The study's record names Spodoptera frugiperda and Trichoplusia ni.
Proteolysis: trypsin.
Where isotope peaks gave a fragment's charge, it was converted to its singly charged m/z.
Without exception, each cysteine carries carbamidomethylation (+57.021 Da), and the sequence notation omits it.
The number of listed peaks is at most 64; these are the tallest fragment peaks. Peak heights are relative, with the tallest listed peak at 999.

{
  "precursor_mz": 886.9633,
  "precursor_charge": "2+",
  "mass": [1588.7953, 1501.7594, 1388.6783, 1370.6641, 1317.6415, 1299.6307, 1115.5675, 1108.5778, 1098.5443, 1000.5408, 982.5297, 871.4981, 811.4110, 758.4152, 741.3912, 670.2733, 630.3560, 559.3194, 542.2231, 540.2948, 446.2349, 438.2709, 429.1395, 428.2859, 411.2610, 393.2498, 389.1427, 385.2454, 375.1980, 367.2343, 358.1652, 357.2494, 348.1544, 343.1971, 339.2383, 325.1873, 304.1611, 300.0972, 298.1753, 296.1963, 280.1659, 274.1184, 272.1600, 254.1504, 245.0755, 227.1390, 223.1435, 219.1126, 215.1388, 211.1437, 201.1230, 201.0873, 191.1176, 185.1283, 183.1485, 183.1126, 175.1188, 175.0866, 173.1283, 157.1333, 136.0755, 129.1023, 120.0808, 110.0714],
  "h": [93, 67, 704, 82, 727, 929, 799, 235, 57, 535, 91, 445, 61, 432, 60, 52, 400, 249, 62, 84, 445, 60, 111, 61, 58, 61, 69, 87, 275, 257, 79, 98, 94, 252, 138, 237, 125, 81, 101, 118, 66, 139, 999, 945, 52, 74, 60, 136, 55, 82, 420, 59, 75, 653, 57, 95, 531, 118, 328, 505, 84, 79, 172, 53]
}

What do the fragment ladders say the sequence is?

Precursor record: m/z 886.9633 | charge 2+ | neutral mass 1771.912 Da.

The y series is read from the C-terminus and starts from water plus a proton (19.018):
y1 175.1188: +156.1010 = R
y2 304.1611: +129.0423 = E
y3 375.1980: +71.0369 = A
y4 446.2349: +71.0369 = A
y5 559.3194: +113.0845 = L/I
y6 630.3560: +71.0366 = A
y7 758.4152: +128.0592 = Q
y8 871.4981: +113.0829 = L/I
y9 1000.5408: +129.0427 = E
y10 1115.5675: +115.0267 = D
y? 1317.6415: +202.0740 = perhaps A + M, or D + S (order unknown)
y? 1388.6783: +71.0368 = A
y? 1501.7594: +113.0811 = L/I
y? 1588.7953: +87.0359 = S
Subtract the last y ion from the whole peptide (MH+): 184.12 = perhaps A + L/I (order unknown)

In the b series, reading runs from the N-terminus and begins at a proton (1.007):
b2 185.1283: +184.1210 = perhaps A + L/I (order unknown)
b3 272.1600: +87.0317 = S
b4 385.2454: +113.0854 = L/I

These steps get as far as [184.1210 Da]SLA[202.0740 Da]DELQALAAER, leaving the gaps open. Each L may be isoleucine.

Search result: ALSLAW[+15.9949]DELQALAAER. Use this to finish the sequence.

AL weighs 184.121, for the gap of 184.1210.
W[+15.9949] weighs 202.074, for the gap of 202.0740.
Total: 1771.910 Da calculated, 1771.912 Da from the precursor.

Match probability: 90%
Fragment annotation:
a2: 157.13
internal-LS-CO: 173.13
y1: 175.12
internal-LS-H2O: 183.11
b2: 185.13
internal-AE: 201.09
internal-LS: 201.12
internal-DE: 245.08
b3-H2O: 254.15
b3: 272.16
internal-AW[+15.9949]: 274.12
y2: 304.16
a4: 357.25
b4-H2O: 367.23
y3: 375.20
b4: 385.25
internal-AW[+15.9949]D: 389.14
b5-H2O: 438.27
y4: 446.23
y5: 559.32
y6: 630.36
y7-NH3: 741.39
y7: 758.42
y8: 871.50
y9-H2O: 982.53
y9: 1000.54
y10-NH3: 1098.54
y10: 1115.57
y11-H2O: 1299.63
y11: 1317.64
y12-H2O: 1370.66
y12: 1388.68
y13: 1501.76
y14: 1588.80